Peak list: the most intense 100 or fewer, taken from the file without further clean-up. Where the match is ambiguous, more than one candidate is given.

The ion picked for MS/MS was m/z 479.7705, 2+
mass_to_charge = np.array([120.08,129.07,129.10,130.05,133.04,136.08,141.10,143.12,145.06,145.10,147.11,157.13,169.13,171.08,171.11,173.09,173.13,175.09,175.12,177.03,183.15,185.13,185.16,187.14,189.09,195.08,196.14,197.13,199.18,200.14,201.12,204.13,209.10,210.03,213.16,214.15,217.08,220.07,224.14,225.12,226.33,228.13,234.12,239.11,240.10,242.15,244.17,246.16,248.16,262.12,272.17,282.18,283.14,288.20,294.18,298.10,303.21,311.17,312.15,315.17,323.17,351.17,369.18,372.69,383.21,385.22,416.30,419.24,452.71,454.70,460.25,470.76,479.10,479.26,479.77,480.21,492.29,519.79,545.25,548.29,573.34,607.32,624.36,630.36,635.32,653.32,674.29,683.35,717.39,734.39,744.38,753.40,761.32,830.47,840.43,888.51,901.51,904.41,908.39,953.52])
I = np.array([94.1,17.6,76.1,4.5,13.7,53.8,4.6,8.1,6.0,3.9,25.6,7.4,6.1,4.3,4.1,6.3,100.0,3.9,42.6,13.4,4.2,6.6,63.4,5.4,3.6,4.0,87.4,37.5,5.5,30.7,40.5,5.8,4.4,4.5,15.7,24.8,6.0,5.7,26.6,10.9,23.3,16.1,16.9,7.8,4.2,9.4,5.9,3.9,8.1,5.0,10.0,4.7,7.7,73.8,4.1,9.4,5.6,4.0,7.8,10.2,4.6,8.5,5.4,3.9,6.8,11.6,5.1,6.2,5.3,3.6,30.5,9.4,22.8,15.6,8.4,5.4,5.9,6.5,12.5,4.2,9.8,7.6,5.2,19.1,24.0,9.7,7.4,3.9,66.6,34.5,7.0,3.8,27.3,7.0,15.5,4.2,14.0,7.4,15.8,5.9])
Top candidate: QLSGLGDLR
Estimated confidence: very high
Calculated monoisotopic mass: 957.5243 Da
Precursor error: +2.2 ppm
Intensity explained: 25%
Bonds covered: 7 of 8
From protein: Protein FAM81A (Fam81a, D4A7T8)
Protein positions: 122-130
Taxon: Rattus norvegicus
Observed mass: 957.526 Da
Identified fragments: 175.12 = y1+; 214.15 = a2+; 224.14 = b2-H2O+; 225.12 = b2-NH3+; 228.13 = int. GLG; 242.15 = b2+; 288.20 = y2+; 311.17 = b3-H2O+; 312.15 = b3-NH3+; 315.17 = int. SGLG; 369.18 = b4-NH3+; 385.22 = y3-H2O+; 460.25 = y4+; 470.76 = precursor-H2O++; 573.34 = y5+; 630.36 = y6+; 653.32 = b7-H2O+; 717.39 = y7+; 830.47 = y8+
Further peaks fit a co-eluting peptide: VLSLNFSEC(cam)HTK, charge 3, m/z 478.91; its peaks: 147.11 = y1+; 213.16 = b2+; 248.16 = y2+; 545.25 = y4+; 674.29 = y5+; 761.32 = y6+; 908.39 = y7+

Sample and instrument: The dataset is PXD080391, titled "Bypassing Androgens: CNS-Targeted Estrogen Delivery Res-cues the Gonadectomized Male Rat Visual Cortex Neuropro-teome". In terms of species, the sample is from Rattus norvegicus. For digestion, trypsin was used. The measurements were made on Orbitrap Exploris 480.